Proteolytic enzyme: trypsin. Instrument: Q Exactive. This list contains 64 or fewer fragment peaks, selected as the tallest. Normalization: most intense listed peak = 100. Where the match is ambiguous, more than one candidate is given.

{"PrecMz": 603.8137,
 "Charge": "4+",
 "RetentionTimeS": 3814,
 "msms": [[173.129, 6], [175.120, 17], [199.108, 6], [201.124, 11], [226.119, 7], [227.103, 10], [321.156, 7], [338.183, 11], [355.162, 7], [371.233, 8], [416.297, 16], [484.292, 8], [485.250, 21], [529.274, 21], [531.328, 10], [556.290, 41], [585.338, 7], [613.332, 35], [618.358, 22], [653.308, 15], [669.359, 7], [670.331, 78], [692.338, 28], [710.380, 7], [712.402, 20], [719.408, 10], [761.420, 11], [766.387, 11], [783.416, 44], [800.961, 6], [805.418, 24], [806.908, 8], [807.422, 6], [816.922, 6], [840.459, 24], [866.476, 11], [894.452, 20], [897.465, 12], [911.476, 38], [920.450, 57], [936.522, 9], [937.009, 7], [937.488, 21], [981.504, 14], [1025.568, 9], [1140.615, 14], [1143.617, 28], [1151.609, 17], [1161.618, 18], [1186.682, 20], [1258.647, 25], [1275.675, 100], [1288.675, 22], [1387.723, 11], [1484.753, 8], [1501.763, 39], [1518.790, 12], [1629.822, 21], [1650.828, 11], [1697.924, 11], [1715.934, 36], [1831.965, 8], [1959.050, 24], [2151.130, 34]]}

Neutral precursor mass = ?
Applying (m/z − 1.00728) × 4 yields 2411.226 Da.

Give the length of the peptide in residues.
A total of 20 residues.

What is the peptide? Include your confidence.
- SIRGDYLDKLNPEQLNAFYR: 0.99

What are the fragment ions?
* 1275.675 = b11
* 670.331 = y5
* 920.450 = b8
* 783.416 = y6
* 556.290 = y4
* 1501.763 = b13
* 911.476 = y7
* 1143.617 = b10-H2O
* 692.338 = b6
* 1258.647 = b11-NH3
* 805.418 = b7
* 485.250 = y3
* 529.274 = b5
* 1629.822 = b14
* 894.452 = y7-NH3
* 1161.618 = b10
* 175.120 = y1
* 653.308 = y5-NH3
* 766.387 = y6-NH3
* 338.183 = y2
* 201.124 = b2
* 227.103 = internal-PE
* 1484.753 = b13-NH3
* 806.908 = b14-NH3++
* 355.162 = internal-PEQ
* 321.156 = y2-NH3
* 173.129 = a2
* 199.108 = internal-PE-CO